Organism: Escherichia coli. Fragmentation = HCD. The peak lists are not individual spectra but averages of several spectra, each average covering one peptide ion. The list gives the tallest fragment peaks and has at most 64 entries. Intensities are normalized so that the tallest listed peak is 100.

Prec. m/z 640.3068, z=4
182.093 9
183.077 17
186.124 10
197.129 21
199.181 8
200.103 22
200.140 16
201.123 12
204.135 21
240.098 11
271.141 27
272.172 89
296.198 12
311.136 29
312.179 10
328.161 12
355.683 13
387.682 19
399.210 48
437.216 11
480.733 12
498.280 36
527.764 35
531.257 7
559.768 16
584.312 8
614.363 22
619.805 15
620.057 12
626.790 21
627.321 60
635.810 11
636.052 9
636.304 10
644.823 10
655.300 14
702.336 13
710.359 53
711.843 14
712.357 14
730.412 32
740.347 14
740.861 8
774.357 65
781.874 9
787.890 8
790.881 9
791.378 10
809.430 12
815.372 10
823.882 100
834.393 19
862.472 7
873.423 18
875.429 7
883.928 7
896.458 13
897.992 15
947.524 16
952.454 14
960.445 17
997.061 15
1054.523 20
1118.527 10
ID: QAQQELRDWN(deam)GLGTSVM(ox)EVSHR - 99%
Modified residues: deamidation on N10 and oxidation on M17 | Theoretical neutral mass: 2557.1979 Da | Protein match: Phosphoserine aminotransferase (serC, P23721)
Matched peaks:
m/z 182.093: b2-H2O
m/z 183.077: b2-NH3
m/z 200.103: b2
m/z 311.136: b3-NH3
m/z 312.179: y2
m/z 328.161: b3
m/z 355.683: y6-CH4SO++
m/z 387.682: y6++
m/z 399.210: y3
m/z 437.216: y7++
m/z 480.733: y8++
m/z 498.280: y4
m/z 527.764: y10-CH4SO++
m/z 531.257: y9++
m/z 559.768: y10++
m/z 626.790: b10-H2O++
m/z 627.321: y5
m/z 636.052: parent-NH3++++
m/z 636.304: y12-NH3++
m/z 644.823: y12++
m/z 655.300: b11-H2O++
m/z 702.336: y13++
m/z 710.359: y6-CH4SO
m/z 711.843: b12-H2O++
m/z 712.357: b12-H2O++ isotope
m/z 740.347: b13-H2O++
m/z 740.861: b13-H2O++ isotope
m/z 774.357: y6
m/z 790.881: b14-H2O++
m/z 791.378: b14-H2O++ isotope
m/z 809.430: y7-CH4SO
m/z 834.393: b15-H2O++
m/z 873.423: y7
m/z 883.928: b16-H2O++
m/z 896.458: y8-CH4SO
m/z 952.454: b8-NH3
m/z 1054.523: y10-CH4SO
m/z 1118.527: y10